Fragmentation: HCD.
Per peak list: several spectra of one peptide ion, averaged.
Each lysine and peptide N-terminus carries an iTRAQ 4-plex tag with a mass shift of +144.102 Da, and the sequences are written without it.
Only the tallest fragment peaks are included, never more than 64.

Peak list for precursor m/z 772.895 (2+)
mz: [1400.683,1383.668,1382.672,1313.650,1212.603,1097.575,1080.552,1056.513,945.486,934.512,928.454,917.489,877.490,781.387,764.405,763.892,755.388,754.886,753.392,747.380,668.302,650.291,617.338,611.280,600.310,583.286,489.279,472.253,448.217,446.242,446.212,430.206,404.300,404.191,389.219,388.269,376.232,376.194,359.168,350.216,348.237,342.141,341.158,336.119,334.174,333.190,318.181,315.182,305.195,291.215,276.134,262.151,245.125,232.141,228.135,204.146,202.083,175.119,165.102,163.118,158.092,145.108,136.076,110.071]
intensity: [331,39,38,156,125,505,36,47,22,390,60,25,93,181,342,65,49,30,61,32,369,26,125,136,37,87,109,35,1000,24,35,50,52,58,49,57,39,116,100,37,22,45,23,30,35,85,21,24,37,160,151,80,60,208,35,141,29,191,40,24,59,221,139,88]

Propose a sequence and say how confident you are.
STDYGIFQINSR, almost certain, 99%

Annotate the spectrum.
y1 at 175.119, y2 at 262.151, y3 at 376.194, y4 at 489.279, y5 at 617.338, y6 at 764.405, y7 at 877.490, y8 at 934.512, y9 at 1097.575, y10 at 1212.603, y11 at 1313.650, b1 at 232.141, b2 at 333.190, b3 at 448.217, b4 at 611.280, b5 at 668.302, b6 at 781.387, b7 at 928.454, b8 at 1056.513, y1-NH3 at 158.092, y2-NH3 at 245.125, y3-NH3 at 359.168, y4-NH3 at 472.253, y5-NH3 at 600.310, y6-NH3 at 747.380, y8-NH3 at 917.489, y9-NH3 at 1080.552, b2-H2O at 315.182, b3-H2O at 430.206, b5-H2O at 650.291, a1 at 204.146, a2 at 305.195, a4 at 583.286, a6 at 753.392, precursor-H2O++ at 763.892, NS internal at 202.083, IN internal at 228.135, FQ internal at 276.134, GIF internal at 318.181, YGI internal at 334.174, DYG internal at 336.119, IFQ internal at 389.219, GIFQ internal at 446.242, imm. Y at 136.076, cleaved tag at 145.108

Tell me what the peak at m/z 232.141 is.
Assignment for m/z 232.141: b1, i.e. the first residue (S), charge 1+.

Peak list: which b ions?
b1, b2, b3, b4, b5, b6, b7 and b8.

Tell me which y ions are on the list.
y1, y2, y3, y4, y5, y6, y7, y8, y9, y10 and y11.